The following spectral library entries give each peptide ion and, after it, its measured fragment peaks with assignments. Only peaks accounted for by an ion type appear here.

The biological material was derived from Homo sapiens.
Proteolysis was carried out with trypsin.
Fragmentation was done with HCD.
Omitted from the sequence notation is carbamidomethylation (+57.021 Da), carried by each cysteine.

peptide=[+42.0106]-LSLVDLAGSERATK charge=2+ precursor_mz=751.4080
1146.62 <368>[y11] 1047.54 <816>[y10] 819.43 <530>[y8] 748.39 <561>[y7] 356.22 <331>[b3]
338.21 <646>[b3-H2O] 248.16 <98>[y2] 243.13 <520>[b2] 225.12 <573>[b2-H2O] 215.14 <274>[a2]
147.11 <1000>[y1] 130.09 <403>[y1-NH3] 129.10 <521>[y1-H2O] 128.11 <405>[a1]
Est. probability: 90%

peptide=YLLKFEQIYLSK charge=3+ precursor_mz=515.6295
1027.54 <217>[y8] 922.49 <81>[b7] 880.47 <78>[y7] 794.44 <33>[b6] 751.44 <69>[y6]
691.40 <80>[y11²⁺] 665.40 <27>[b5] 634.86 <160>[y10²⁺] 626.35 <31>[y10-NH3²⁺] 623.38 <74>[y5]
578.33 <137>[y9²⁺] 569.82 <38>[y9-NH3²⁺] 510.29 <207>[y4] 492.28 <21>[y4-H2O] 389.25 <25>[internal-LKF]
347.23 <74>[y3] 277.15 <162>[b2] 249.16 <483>[a2] 242.19 <83>[internal-LK] 234.14 <188>[y2]
216.13 <31>[y2-H2O] 201.12 <30>[internal-LS] 183.11 <23>[internal-LS-H2O] 173.13 <21>[internal-LS-CO] 147.11 <96>[y1]
136.08 <1000>[imm(Y)] 130.09 <42>[y1-NH3] 129.10 <520>[y1-H2O] 120.08 <216>[imm(F)]
Est. probability: 99%

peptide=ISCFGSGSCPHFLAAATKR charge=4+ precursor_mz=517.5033
1111.63 <584>[y10] 1014.58 <109>[y9] 877.53 <581>[y8] 853.93 <245>[y16²⁺] 780.89 <1000>[y15²⁺ isotope]
780.39 <956>[y15²⁺] 751.88 <432>[y14²⁺] 730.46 <721>[y7] 708.87 <719>[y13²⁺ isotope] 708.36 <629>[y13²⁺]
636.34 <292>[y11²⁺] 617.37 <557>[y6] 556.32 <764>[y10²⁺] 546.34 <426>[y5] 528.32 <89>[y5-H2O]
507.79 <302>[y9²⁺] 475.30 <246>[y4] 404.26 <137>[y3] 343.14 <402>[b3-H2O] 308.10 <80>[internal-CF]
280.11 <987>[internal-CF-CO] 248.07 <552>[internal-SC] 235.12 <425>[internal-PH] 220.07 <73>[internal-SC-CO] 205.10 <132>[internal-FG]
201.12 <333>[b2] 177.10 <82>[internal-FG-CO] 175.12 <579>[y1] 173.13 <515>[a2]
Est. probability: 99%

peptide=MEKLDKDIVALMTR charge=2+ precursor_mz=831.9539
1274.72 <611>[y11] 1256.70 <86>[b11] 1161.64 <921>[y10] 1144.61 <62>[y10-NH3] 1072.57 <142>[b9]
1046.61 <688>[y9] 973.51 <70>[b8] 918.51 <810>[y8] 901.49 <51>[y8-NH3] 860.42 <53>[b7]
842.41 <80>[b7-H2O] 823.45 <239>[precursor-NH3²⁺] 822.95 <62>[precursor-H2O²⁺] 803.48 <405>[y7] 766.93 <269>[y13²⁺ isotope]
766.43 <184>[y13²⁺] 745.39 <75>[b6] 701.91 <1000>[y12²⁺] 690.40 <349>[y6] 617.30 <475>[b5]
591.33 <391>[y5] 520.30 <166>[y4] 502.27 <590>[b4] 484.26 <272>[b4-H2O] 407.21 <309>[y3]
399.23 <81>[internal-DIVA] 390.19 <83>[y3-NH3] 389.19 <150>[b3] 371.23 <48>[internal-EKL] 357.22 <161>[internal-KLD]
276.17 <52>[y2] 261.09 <296>[b2] 233.10 <149>[a2] 185.13 <51>[internal-AL] 175.12 <191>[y1]
104.05 <80>[imm(M)]
Est. probability: 99%